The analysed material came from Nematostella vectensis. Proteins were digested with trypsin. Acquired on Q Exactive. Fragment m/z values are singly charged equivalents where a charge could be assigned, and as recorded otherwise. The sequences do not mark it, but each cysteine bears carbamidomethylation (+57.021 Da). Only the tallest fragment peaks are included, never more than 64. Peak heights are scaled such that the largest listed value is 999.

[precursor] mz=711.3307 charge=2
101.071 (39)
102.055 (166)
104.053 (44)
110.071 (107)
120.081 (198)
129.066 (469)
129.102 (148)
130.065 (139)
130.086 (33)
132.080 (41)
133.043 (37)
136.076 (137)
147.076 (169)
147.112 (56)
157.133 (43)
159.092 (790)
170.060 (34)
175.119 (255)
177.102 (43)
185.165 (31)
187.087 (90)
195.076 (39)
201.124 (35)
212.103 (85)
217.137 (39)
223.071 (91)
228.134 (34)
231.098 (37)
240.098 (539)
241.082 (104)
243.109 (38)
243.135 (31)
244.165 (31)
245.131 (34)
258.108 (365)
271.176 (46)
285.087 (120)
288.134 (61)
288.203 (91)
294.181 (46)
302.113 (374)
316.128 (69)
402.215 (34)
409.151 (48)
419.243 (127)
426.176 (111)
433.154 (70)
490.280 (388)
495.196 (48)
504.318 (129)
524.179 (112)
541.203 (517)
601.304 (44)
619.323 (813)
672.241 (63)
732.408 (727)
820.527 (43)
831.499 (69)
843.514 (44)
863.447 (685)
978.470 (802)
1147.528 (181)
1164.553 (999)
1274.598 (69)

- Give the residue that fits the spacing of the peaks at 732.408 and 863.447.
  The gap amounts to 131.039; the matching residue is methionine (M) at residue mass 131.040.

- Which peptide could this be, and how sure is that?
  EQWDMIEAMIR
Confidence in the match: 0.99

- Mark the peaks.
  175.12 → y1
288.20 → y2
419.24 → y3
490.28 → y4
619.32 → y5
732.41 → y6
863.45 → y7
978.47 → y8
1164.55 → y9
258.11 → b2
271.18 → y2-NH3
402.22 → y3-NH3
1147.53 → y9-NH3
1274.60 → y10-H2O
240.10 → b2-H2O
241.08 → b2-NH3
426.18 → b3-H2O
541.20 → b4-H2O
672.24 → b5-H2O
102.06 → a1
217.14 → internal MI-CO
243.14 → internal IE
245.13 → internal MI
302.11 → internal WD
433.15 → internal WDM
101.07 → imm(Q)
104.05 → imm(M)
159.09 → imm(W)

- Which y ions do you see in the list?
  y1, y2, y3, y4, y5, y6, y7, y8 and y9.

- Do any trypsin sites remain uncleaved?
  Zero missed sites.

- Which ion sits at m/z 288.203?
  m/z 288.203 = y2; the last 2 residues (IR), charge 1+.

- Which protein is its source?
  2,4-dienoyl-CoA reductase, mitochondrial (NEMVEDRAFT_v1g235656, A7SLI5), residues 317 to 327; it is shared, with other genes numbering 1.